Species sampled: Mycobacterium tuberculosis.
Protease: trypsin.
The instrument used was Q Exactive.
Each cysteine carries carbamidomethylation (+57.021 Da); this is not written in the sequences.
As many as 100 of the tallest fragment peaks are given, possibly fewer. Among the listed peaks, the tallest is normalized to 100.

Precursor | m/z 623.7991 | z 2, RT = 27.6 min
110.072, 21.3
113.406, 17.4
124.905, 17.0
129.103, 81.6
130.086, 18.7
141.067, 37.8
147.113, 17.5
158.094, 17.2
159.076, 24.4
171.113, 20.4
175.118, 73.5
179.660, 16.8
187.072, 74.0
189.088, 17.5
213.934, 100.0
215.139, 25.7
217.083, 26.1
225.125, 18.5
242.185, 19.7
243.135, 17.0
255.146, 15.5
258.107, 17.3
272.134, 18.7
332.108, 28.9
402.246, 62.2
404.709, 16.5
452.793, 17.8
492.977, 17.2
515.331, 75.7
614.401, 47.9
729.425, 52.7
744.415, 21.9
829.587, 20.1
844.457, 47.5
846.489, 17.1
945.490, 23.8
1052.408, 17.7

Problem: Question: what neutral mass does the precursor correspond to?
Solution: 1245.584 Da = 2 × (m/z − 1.00728).

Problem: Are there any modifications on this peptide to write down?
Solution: No modifications to list.

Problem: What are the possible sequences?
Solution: ADDTDDVILNR
Confidence: 0.99
Competing matches: none in contention

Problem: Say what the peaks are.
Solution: 175.12: y1 +R, 402.25: y3 +LN, 515.33: y4 +I, 614.40: y5 +V, 729.43: y6 +D, 844.46: y7 +D, 945.49: y8 +T, 187.07: b2 +AD, 158.09: y1-17, 272.13: y2-17, 159.08: a2, 189.09: DT-28 internal, 217.08: DT internal, 332.11: DDT internal

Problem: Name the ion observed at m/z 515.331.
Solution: m/z 515.331, ion y4, the last 4 residues (ILNR), charge 1+.

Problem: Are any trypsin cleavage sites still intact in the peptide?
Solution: Zero.

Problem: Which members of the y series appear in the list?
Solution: y1, y3, y4, y5, y6, y7 and y8.

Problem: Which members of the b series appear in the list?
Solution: b2.